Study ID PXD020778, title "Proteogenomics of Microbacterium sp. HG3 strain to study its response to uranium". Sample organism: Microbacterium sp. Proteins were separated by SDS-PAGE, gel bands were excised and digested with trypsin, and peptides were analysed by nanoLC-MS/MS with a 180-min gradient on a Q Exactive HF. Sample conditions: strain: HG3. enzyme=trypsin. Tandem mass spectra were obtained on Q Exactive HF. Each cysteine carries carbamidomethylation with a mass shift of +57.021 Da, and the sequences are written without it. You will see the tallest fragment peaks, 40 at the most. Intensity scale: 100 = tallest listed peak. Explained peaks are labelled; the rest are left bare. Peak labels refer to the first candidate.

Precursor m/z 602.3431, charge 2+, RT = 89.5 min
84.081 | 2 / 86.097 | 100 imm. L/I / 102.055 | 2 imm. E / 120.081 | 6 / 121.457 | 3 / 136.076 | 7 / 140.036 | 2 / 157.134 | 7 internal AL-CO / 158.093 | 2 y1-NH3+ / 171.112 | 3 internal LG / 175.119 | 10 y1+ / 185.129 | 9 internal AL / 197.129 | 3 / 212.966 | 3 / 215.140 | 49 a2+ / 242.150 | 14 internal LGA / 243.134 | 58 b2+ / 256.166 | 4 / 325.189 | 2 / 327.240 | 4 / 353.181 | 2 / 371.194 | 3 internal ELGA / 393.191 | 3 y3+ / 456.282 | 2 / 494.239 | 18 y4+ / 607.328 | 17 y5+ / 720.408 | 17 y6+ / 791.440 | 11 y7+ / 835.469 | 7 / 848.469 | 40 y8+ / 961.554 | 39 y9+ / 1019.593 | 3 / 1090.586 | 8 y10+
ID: IELGALLTMSR, probability 99%
Elemental formula: C52H94N14O16S; Error: +2.0 ppm; Share of listed intensity explained: 89%; Bonds covered: 9 of 10; Neutral mass: 1202.672 Da; Stretches of unproven order: M9-S10